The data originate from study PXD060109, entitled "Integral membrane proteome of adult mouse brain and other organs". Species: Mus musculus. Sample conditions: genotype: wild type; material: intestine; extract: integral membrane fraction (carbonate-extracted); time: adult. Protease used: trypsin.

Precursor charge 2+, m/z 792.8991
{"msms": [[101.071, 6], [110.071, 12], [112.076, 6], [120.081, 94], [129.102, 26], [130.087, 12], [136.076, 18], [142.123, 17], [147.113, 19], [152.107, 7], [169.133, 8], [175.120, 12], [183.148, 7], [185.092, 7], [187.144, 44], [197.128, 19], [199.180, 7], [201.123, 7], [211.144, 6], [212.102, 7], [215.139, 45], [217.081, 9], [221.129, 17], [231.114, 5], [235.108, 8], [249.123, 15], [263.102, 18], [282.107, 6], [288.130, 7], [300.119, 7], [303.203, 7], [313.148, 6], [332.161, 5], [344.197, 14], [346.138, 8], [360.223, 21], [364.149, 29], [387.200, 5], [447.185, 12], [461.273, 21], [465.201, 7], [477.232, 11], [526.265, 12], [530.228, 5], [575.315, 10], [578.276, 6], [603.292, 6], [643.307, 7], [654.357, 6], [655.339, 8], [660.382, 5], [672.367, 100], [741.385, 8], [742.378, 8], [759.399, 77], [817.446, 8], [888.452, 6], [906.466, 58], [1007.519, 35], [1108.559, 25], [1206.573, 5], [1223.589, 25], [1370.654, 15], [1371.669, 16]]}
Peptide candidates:
#1 LTFDTTFSPNTGK[+27.9949]K - 90%
Calculated mass: 1583.7831 Da
Mass error: +0.3 ppm
Matched intensity: 84%
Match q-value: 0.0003
Observed mass: 1583.784 Da
Fragment matches:
imm(F)	120.081
y1-H2O	129.102
y1-NH3	130.087
y1	147.113
int. SP	185.092
a2	187.144
b2-H2O	197.128
int. PN	212.102
b2	215.139
int. DT	217.081
int. TF-CO	221.129
int. TF-H2O	231.114
int. FS	235.108
int. TF	249.123
int. FD	263.102
y2	303.203
int. PNT	313.148
int. FSP	332.161
b3-H2O	344.197
int. TFD-H2O	346.138
y3	360.223
int. TFD	364.149
y4	461.273
int. TFDT	465.201
b4	477.232
int. PNTGK[+27.9949]	526.265
y5	575.315
b5	578.276
y11-H2O^2	603.292
y6-H2O	654.357
y6-NH3	655.339
y6	672.367
y7-H2O	741.385
y7-NH3	742.378
y7	759.399
y8-H2O	888.452
y8	906.466
y9	1007.519
y10	1108.559
y11-NH3	1206.573
y11	1223.589
y12	1370.654
y12 13C	1371.669